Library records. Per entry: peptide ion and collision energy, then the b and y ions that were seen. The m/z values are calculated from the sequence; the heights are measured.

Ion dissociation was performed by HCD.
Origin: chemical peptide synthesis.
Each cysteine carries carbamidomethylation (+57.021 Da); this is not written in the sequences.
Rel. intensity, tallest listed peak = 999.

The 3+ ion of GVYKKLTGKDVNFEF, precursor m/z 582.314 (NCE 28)
m_z = 157.097, intensity = 70, id = b2
m_z = 166.086, intensity = 999, id = y1
m_z = 295.129, intensity = 70, id = y2
m_z = 320.160, intensity = 40, id = b3
m_z = 442.197, intensity = 10, id = y3
m_z = 448.255, intensity = 10, id = b4
m_z = 488.303, intensity = 20, id = b9++
m_z = 545.816, intensity = 50, id = b10++
m_z = 595.351, intensity = 130, id = b11++
m_z = 652.372, intensity = 330, id = b12++
m_z = 689.434, intensity = 50, id = b6
m_z = 713.390, intensity = 30, id = y12++
m_z = 725.906, intensity = 679, id = b13++
m_z = 790.428, intensity = 769, id = b14++
m_z = 794.922, intensity = 50, id = y13++
m_z = 847.504, intensity = 10, id = b8
m_z = 1189.694, intensity = 10, id = b11

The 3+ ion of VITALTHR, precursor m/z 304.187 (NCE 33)
m_z = 156.593, intensity = 30, id = y2++
m_z = 175.119, intensity = 999, id = y1
m_z = 207.116, intensity = 20, id = y3++
m_z = 213.160, intensity = 50, id = b2
m_z = 263.658, intensity = 60, id = y4++
m_z = 299.177, intensity = 20, id = y5++
m_z = 312.178, intensity = 280, id = y2
m_z = 413.226, intensity = 719, id = y3
m_z = 526.310, intensity = 659, id = y4
m_z = 597.347, intensity = 490, id = y5
m_z = 698.394, intensity = 290, id = y6

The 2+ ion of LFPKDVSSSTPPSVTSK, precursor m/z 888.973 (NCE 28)
m_z = 147.113, intensity = 10, id = y1
m_z = 234.145, intensity = 30, id = y2
m_z = 261.160, intensity = 50, id = b2
m_z = 335.193, intensity = 80, id = y3
m_z = 434.261, intensity = 10, id = y4
m_z = 601.334, intensity = 30, id = b5
m_z = 618.346, intensity = 30, id = y6
m_z = 700.403, intensity = 50, id = b6
m_z = 710.370, intensity = 30, id = y14++
m_z = 715.398, intensity = 290, id = y7
m_z = 758.896, intensity = 999, id = y15++
m_z = 787.435, intensity = 50, id = b7
m_z = 816.446, intensity = 60, id = y8
m_z = 832.430, intensity = 70, id = y16++
m_z = 903.478, intensity = 50, id = y9
m_z = 961.499, intensity = 10, id = b9
m_z = 990.510, intensity = 70, id = y10
m_z = 1062.547, intensity = 40, id = b10
m_z = 1077.542, intensity = 160, id = y11
m_z = 1176.611, intensity = 40, id = y12
m_z = 1291.638, intensity = 110, id = y13
m_z = 1419.733, intensity = 10, id = y14
m_z = 1516.785, intensity = 40, id = y15

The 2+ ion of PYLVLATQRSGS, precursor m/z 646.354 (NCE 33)
m_z = 261.123, intensity = 999, id = b2
m_z = 374.207, intensity = 789, id = b3
m_z = 406.204, intensity = 40, id = y4
m_z = 473.276, intensity = 210, id = b4
m_z = 534.263, intensity = 60, id = y5
m_z = 586.360, intensity = 50, id = b5
m_z = 635.311, intensity = 260, id = y6
m_z = 657.397, intensity = 20, id = b6
m_z = 706.348, intensity = 559, id = y7
m_z = 819.432, intensity = 769, id = y8
m_z = 918.500, intensity = 500, id = y9
m_z = 1031.584, intensity = 430, id = y10
m_z = 1194.648, intensity = 130, id = y11

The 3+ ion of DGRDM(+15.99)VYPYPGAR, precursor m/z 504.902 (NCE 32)
m_z = 175.119, intensity = 40, id = y1
m_z = 200.619, intensity = 40, id = y4++
m_z = 296.113, intensity = 50, id = b5++
m_z = 303.178, intensity = 30, id = y3
m_z = 330.677, intensity = 60, id = y6++
m_z = 345.647, intensity = 40, id = b6++
m_z = 400.230, intensity = 470, id = y4
m_z = 427.179, intensity = 20, id = b7++
m_z = 444.184, intensity = 20, id = b4
m_z = 475.705, intensity = 10, id = b8++
m_z = 563.294, intensity = 90, id = y5
m_z = 591.219, intensity = 170, id = b5
m_z = 660.346, intensity = 999, id = y6
m_z = 690.288, intensity = 470, id = b6
m_z = 823.410, intensity = 40, id = y7
m_z = 853.351, intensity = 160, id = b7

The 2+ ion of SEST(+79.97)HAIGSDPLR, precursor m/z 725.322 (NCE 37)
m_z = 175.119, intensity = 230, id = y1
m_z = 217.082, intensity = 100, id = b2
m_z = 385.256, intensity = 999, id = y3
m_z = 483.262, intensity = 70, id = y9++
m_z = 587.315, intensity = 30, id = y5
m_z = 622.187, intensity = 40, id = b5
m_z = 644.336, intensity = 350, id = y6
m_z = 693.224, intensity = 60, id = b6
m_z = 757.420, intensity = 300, id = y7
m_z = 806.308, intensity = 20, id = b7
m_z = 828.457, intensity = 380, id = y8
m_z = 965.516, intensity = 90, id = y9

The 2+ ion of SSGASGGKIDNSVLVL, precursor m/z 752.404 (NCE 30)
m_z = 132.102, intensity = 204, id = y1
m_z = 175.071, intensity = 143, id = b2
m_z = 231.170, intensity = 846, id = y2
m_z = 232.093, intensity = 173, id = b3
m_z = 303.130, intensity = 316, id = b4
m_z = 344.254, intensity = 102, id = y3
m_z = 390.162, intensity = 143, id = b5
m_z = 447.183, intensity = 61, id = b6
m_z = 487.731, intensity = 133, id = b11++
m_z = 504.205, intensity = 51, id = b7
m_z = 531.247, intensity = 958, id = b12++
m_z = 580.781, intensity = 367, id = b13++
m_z = 632.300, intensity = 163, id = b8
m_z = 637.323, intensity = 184, id = b14++
m_z = 686.857, intensity = 51, id = b15++
m_z = 745.384, intensity = 235, id = b9
m_z = 860.411, intensity = 194, id = b10
m_z = 974.454, intensity = 184, id = b11
m_z = 1061.486, intensity = 479, id = b12
m_z = 1160.554, intensity = 999, id = b13
m_z = 1273.638, intensity = 530, id = b14

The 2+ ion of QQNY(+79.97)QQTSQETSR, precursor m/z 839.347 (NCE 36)
m_z = 175.119, intensity = 210, id = y1
m_z = 257.124, intensity = 160, id = b2
m_z = 262.151, intensity = 260, id = y2
m_z = 363.199, intensity = 470, id = y3
m_z = 371.167, intensity = 60, id = b3
m_z = 492.241, intensity = 400, id = y4
m_z = 614.197, intensity = 120, id = b4
m_z = 620.300, intensity = 350, id = y5
m_z = 707.332, intensity = 909, id = y6
m_z = 808.380, intensity = 999, id = y7
m_z = 936.438, intensity = 789, id = y8
m_z = 1064.497, intensity = 609, id = y9
m_z = 1307.526, intensity = 200, id = y10
m_z = 1421.569, intensity = 280, id = y11

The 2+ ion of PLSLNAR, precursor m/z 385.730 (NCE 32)
m_z = 175.119, intensity = 160, id = y1
m_z = 211.144, intensity = 110, id = b2
m_z = 246.156, intensity = 30, id = y2
m_z = 298.176, intensity = 40, id = b3
m_z = 360.199, intensity = 50, id = y3
m_z = 473.283, intensity = 90, id = y4
m_z = 560.315, intensity = 999, id = y5
m_z = 673.399, intensity = 679, id = y6

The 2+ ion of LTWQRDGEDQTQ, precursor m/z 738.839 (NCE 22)
m_z = 147.076, intensity = 703, id = y1
m_z = 215.139, intensity = 185, id = b2
m_z = 248.124, intensity = 962, id = y2
m_z = 376.183, intensity = 148, id = y3
m_z = 491.210, intensity = 185, id = y4
m_z = 529.277, intensity = 111, id = b4
m_z = 551.252, intensity = 74, id = b9++
m_z = 615.281, intensity = 296, id = b10++
m_z = 631.773, intensity = 962, id = y10++
m_z = 665.805, intensity = 999, id = b11++
m_z = 677.274, intensity = 74, id = y6
m_z = 682.297, intensity = 222, id = y11++
m_z = 685.378, intensity = 259, id = b5
m_z = 792.301, intensity = 148, id = y7
m_z = 800.405, intensity = 148, id = b6
m_z = 857.426, intensity = 74, id = b7
m_z = 948.402, intensity = 333, id = y8
m_z = 986.469, intensity = 407, id = b8
m_z = 1076.460, intensity = 259, id = y9
m_z = 1101.496, intensity = 444, id = b9
m_z = 1229.555, intensity = 962, id = b10
m_z = 1262.540, intensity = 259, id = y10
m_z = 1330.602, intensity = 740, id = b11

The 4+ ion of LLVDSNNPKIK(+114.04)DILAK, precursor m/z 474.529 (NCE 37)
m_z = 147.113, intensity = 699, id = y1
m_z = 218.150, intensity = 999, id = y2
m_z = 227.175, intensity = 719, id = b2
m_z = 326.244, intensity = 30, id = b3
m_z = 331.234, intensity = 460, id = y3
m_z = 380.576, intensity = 20, id = y9+++
m_z = 401.245, intensity = 20, id = y6++
m_z = 441.271, intensity = 30, id = b4
m_z = 444.318, intensity = 350, id = y4
m_z = 457.787, intensity = 20, id = y7++
m_z = 521.835, intensity = 90, id = y8++
m_z = 528.303, intensity = 20, id = b5
m_z = 559.345, intensity = 210, id = y5
m_z = 570.361, intensity = 579, id = y9++
m_z = 627.382, intensity = 110, id = y10++
m_z = 642.346, intensity = 20, id = b6
m_z = 684.404, intensity = 40, id = y11++
m_z = 727.920, intensity = 130, id = y12++
m_z = 785.433, intensity = 250, id = y13++
m_z = 801.483, intensity = 170, id = y6
m_z = 834.968, intensity = 20, id = y14++
m_z = 914.567, intensity = 180, id = y7
m_z = 1042.662, intensity = 50, id = y8
m_z = 1139.715, intensity = 160, id = y9

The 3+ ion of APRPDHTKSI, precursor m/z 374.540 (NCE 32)
m_z = 110.071, intensity = 450, id = immonium H
m_z = 132.102, intensity = 200, id = y1
m_z = 163.103, intensity = 10, id = b3++
m_z = 169.097, intensity = 30, id = b2
m_z = 219.134, intensity = 140, id = y2
m_z = 269.143, intensity = 20, id = b5++
m_z = 293.171, intensity = 60, id = y5++
m_z = 325.198, intensity = 150, id = b3
m_z = 337.672, intensity = 210, id = b6++
m_z = 347.229, intensity = 100, id = y3
m_z = 350.685, intensity = 10, id = y6++
m_z = 388.196, intensity = 110, id = b7++
m_z = 399.211, intensity = 110, id = y7++
m_z = 448.277, intensity = 90, id = y4
m_z = 452.243, intensity = 210, id = b8++
m_z = 477.262, intensity = 30, id = y8++
m_z = 495.759, intensity = 250, id = b9++
m_z = 525.788, intensity = 190, id = y9++
m_z = 537.278, intensity = 999, id = b5
m_z = 585.336, intensity = 20, id = y5
m_z = 674.337, intensity = 340, id = b6
m_z = 700.362, intensity = 10, id = y6
m_z = 775.385, intensity = 140, id = b7
m_z = 797.415, intensity = 30, id = y7